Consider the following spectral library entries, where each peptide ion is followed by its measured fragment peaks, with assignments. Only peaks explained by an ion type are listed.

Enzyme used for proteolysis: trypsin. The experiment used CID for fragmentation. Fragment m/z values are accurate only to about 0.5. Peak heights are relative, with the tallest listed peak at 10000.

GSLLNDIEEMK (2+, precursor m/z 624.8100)
- 240.04;1476 [b_3-H2O+]
- 258.04;812 [b_3+]
- 278.16;894 [y_2+]
- 343.28;926 [a_4+]
- 371.15;1337 [b_4+]
- 389.12;899 [y_3-H2O+]
- 407.21;1215 [y_3+]
- 468.32;676 [b_5-NH3+]
- 496.25;585 [y_8++]
- 536.21;2456 [y_4+]
- 537.20;1031 [y_4+ isotope]
- 552.82;3198 [y_9++]
- 583.25;1058 [b_6-NH3+]
- 596.21;1449 [y_10++]
- 615.79;3064 [precursor-H2O++]
- 649.32;1032 [y_5+]
- 696.32;791 [b_7-NH3+]
- 764.42;3328 [y_6+]
- 842.43;1261 [b_8+]
- 878.37;10000 [y_7+]
- 879.52;1365 [y_7+ isotope]
- 971.49;963 [b_9+]
- 991.42;4111 [y_8+]
- 992.35;648 [y_8+ isotope]
- 1102.49;1606 [b_10+]
Confidence in the match: 99%

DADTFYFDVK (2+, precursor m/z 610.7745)
- 187.06;393 [b_2+]
- 246.11;421 [y_2+]
- 302.00;737 [b_3+]
- 361.24;586 [y_3+]
- 385.15;526 [b_4-H2O+]
- 403.13;1600 [b_4+]
- 404.15;526 [b_4+ isotope]
- 508.35;2191 [y_4+]
- 509.30;664 [y_4+ isotope]
- 532.15;1209 [b_5-H2O+]
- 550.17;1145 [b_5+]
- 601.96;10000 [precursor-H2O++]
- 671.28;3152 [y_5+]
- 672.34;1487 [y_5+ isotope]
- 713.28;1444 [b_6+]
- 818.34;4199 [y_6+]
- 819.41;2444 [y_6+ isotope]
- 860.31;458 [b_7+]
- 919.52;991 [y_7+]
- 920.57;612 [y_7+ isotope]
- 975.42;1138 [b_8+]
- 1034.43;2925 [y_8+]
- 1035.38;1786 [y_8+ isotope]
Confidence in the match: 99%

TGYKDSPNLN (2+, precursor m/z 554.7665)
- 246.01;547 [y_2+]
- 322.09;561 [b_3+]
- 422.35;866 [a_4+]
- 432.31;3311 [b_4-H2O+]
- 440.27;1073 [y_4-NH3+]
- 457.21;3127 [y_4+]
- 458.23;1077 [y_4+ isotope]
- 488.82;10000 [b_9++]
- 526.43;678 [y_5-H2O+]
- 527.30;1355 [y_5-NH3+]
- 544.37;1316 [y_5+]
- 545.57;9049 [precursor-H2O++]
- 565.29;1755 [b_5+]
- 634.27;757 [b_6-H2O+]
- 652.34;4034 [b_6+]
- 653.40;534 [b_6+ isotope]
- 659.32;778 [y_6+]
- 787.45;657 [y_7+]
- 863.48;4971 [b_8+]
- 864.50;1268 [b_8+ isotope]
- 950.53;737 [y_8+]
- 976.45;6660 [b_9+]
- 977.51;3714 [b_9+ isotope]
Confidence in the match: 99%